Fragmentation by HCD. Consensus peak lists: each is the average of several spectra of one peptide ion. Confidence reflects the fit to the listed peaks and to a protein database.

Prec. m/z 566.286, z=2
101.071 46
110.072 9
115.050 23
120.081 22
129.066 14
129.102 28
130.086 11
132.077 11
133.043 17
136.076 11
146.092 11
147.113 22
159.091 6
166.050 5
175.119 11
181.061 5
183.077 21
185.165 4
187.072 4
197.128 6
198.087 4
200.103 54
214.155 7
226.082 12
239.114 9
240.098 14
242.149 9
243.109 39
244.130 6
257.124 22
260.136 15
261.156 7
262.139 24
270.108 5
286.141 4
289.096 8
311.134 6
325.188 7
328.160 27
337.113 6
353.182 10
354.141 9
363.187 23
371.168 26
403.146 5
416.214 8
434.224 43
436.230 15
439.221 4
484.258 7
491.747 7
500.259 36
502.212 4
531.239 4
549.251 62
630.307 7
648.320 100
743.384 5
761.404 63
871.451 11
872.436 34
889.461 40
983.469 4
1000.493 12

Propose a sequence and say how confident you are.
(+43.01)-AQQIVDATDK, 99%

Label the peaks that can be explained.
immonium Q: 101.071
b1: 115.050
y1-H2O: 129.102
y1-NH3: 130.086
y1: 147.113
internal DA: 187.072
internal QI-CO: 214.155
b2-NH3: 226.082
internal QI: 242.149
b2: 243.109
y2-H2O: 244.130
internal QQ: 257.124
y2: 262.139
internal VDA: 286.141
b3-NH3: 354.141
y3: 363.187
b3: 371.168
internal DATD: 403.146
y4-H2O: 416.214
y4: 434.224
y8-H2O 2+: 436.230
y9-H2O 2+: 500.259
y5-H2O: 531.239
y5: 549.251
y6-H2O: 630.307
y6: 648.320
y7: 761.404
y8-H2O: 871.451
y8-NH3: 872.436
y8: 889.461
y9-NH3: 1000.493

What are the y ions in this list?
y1, y2, y3, y4, y5, y6, y7 and y8.

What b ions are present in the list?
b1, b2 and b3.